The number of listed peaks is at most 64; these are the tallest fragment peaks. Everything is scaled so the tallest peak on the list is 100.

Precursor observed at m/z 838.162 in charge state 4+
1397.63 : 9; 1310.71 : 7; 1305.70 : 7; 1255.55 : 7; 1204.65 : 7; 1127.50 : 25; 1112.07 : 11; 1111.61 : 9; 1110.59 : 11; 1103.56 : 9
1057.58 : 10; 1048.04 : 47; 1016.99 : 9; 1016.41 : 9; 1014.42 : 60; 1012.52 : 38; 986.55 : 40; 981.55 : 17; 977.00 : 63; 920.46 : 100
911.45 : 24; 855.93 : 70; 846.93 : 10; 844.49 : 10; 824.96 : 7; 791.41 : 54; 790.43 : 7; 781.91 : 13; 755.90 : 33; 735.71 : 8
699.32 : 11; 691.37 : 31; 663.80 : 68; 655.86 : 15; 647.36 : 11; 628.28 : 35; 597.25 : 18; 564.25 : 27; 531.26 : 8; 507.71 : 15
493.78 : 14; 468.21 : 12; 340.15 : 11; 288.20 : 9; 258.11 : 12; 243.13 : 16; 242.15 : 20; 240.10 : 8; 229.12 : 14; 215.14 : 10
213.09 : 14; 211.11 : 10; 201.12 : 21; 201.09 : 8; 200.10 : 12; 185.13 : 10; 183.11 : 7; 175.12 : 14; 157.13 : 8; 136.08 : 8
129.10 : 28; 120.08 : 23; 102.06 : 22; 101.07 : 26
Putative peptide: (pyro)-QVEQEKC(cam)EIQAALEEAEASLEHEEGKILR (prob. 50%); else (pyro)-QVEQEKC(cam)ELQAALEEAEASLEHEEGKILR (prob. 50%)
Observed mass: 3348.619 Da
Marked peaks for the leading candidate:
1397.63 : 9 <b12>; 1310.71 : 7 <y11>; 1305.70 : 7 <unknown>; 1255.55 : 7 <b10>; 1204.65 : 7 <unknown>; 1127.50 : 25 <b9>; 1112.07 : 11 <y20++>; 1111.61 : 9 <unknown>; 1110.59 : 11 <y9>; 1103.56 : 9 <y20-NH3++>
1057.58 : 10 <unknown>; 1048.04 : 47 <y19++>; 1016.99 : 9 <unknown>; 1016.41 : 9 <unknown>; 1014.42 : 60 <b8>; 1012.52 : 38 <y18++>; 986.55 : 40 <unknown>; 981.55 : 17 <y8>; 977.00 : 63 <y17++>; 920.46 : 100 <y16++>
911.45 : 24 <y16-H2O++>; 855.93 : 70 <y15++>; 846.93 : 10 <y15-H2O++>; 844.49 : 10 <y7>; 824.96 : 7 <unknown>; 791.41 : 54 <y14++>; 790.43 : 7 <unknown>; 781.91 : 13 <unknown>; 755.90 : 33 <y13++>; 735.71 : 8 <unknown>
699.32 : 11 <b12++>; 691.37 : 31 <y12++>; 663.80 : 68 <b11++>; 655.86 : 15 <y11++>; 647.36 : 11 <unknown>; 628.28 : 35 <b10++>; 597.25 : 18 <b5>; 564.25 : 27 <b9++>; 531.26 : 8 <int(KC(cam)EI)>; 507.71 : 15 <b8++>
493.78 : 14 <unknown>; 468.21 : 12 <b4>; 340.15 : 11 <b3>; 288.20 : 9 <y2>; 258.11 : 12 <int(EQ)>; 243.13 : 16 <int(EI)>; 242.15 : 20 <int(IQ)>; 240.10 : 8 <int(EQ-H2O)>; 229.12 : 14 <int(VE)>; 215.14 : 10 <int(EI-CO)>
213.09 : 14 <unknown>; 211.11 : 10 <b2>; 201.12 : 21 <int(SL)>; 201.09 : 8 <int(EA)>; 200.10 : 12 <int(QA)>; 185.13 : 10 <int(AL)>; 183.11 : 7 <a2>; 175.12 : 14 <y1>; 157.13 : 8 <int(AL-CO)>; 136.08 : 8 <unknown>
129.10 : 28 <unknown>; 120.08 : 23 <unknown>; 102.06 : 22 <immonium E>; 101.07 : 26 <immonium Q>

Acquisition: The specimen is from Homo sapiens. Sample details: method: strong cation exchange fractionation; extract: strong cation exchange peptide fraction; fraction: SCX fraction 5. Digest: trypsin. Fragmentation method: HCD.